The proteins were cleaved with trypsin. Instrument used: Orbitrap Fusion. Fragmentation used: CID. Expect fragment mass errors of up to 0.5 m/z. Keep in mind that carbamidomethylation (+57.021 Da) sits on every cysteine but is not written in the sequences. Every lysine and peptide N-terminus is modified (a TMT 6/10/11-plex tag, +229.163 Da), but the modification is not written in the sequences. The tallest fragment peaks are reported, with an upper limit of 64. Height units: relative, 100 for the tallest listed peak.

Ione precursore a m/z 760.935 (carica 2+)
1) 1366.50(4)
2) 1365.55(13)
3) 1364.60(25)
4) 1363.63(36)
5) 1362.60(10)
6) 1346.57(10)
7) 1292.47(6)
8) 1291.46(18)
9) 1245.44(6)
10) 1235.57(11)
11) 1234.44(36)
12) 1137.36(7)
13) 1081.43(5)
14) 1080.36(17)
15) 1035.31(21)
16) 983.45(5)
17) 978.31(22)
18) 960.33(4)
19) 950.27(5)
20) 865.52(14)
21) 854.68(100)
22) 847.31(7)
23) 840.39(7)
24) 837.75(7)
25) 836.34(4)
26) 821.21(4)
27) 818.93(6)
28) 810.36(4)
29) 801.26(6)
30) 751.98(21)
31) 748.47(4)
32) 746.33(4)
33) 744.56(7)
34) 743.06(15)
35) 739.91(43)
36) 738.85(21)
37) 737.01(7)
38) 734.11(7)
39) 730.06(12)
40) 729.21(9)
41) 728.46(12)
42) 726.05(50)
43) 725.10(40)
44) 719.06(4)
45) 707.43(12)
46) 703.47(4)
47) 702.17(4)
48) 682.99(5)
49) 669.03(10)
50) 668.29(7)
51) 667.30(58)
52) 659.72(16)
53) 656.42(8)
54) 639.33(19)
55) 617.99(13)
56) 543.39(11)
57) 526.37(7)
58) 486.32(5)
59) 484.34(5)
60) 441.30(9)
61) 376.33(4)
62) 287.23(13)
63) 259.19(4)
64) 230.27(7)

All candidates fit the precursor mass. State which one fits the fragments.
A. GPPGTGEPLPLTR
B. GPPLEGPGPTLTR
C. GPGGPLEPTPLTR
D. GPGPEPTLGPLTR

Final answer: D, GPGPEPTLGPLTR.

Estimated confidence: confident
Assignments: 854.68 is y8 | 667.30 is b5 | 1234.44 is y12 | 978.31 is b8 | 751.98 is prec-18^2 | 1035.31 is b9 | 639.33 is a5 or y6-17 | 1080.36 is y10 | 865.52 is b7 | 287.23 is b1 | 617.99 is y12^2 | 543.39 is y5 | 1235.57 is y12 isotope | 1346.57 is b12 | 441.30 is b3 | 656.42 is y6 | 668.29 is b5 isotope | 526.37 is y5-17 | 847.31 is b7-18 | 486.32 is y4 | 1081.43 is y10 isotope | 983.45 is y9 | 746.33 is b6-18 | 836.34 is y8-18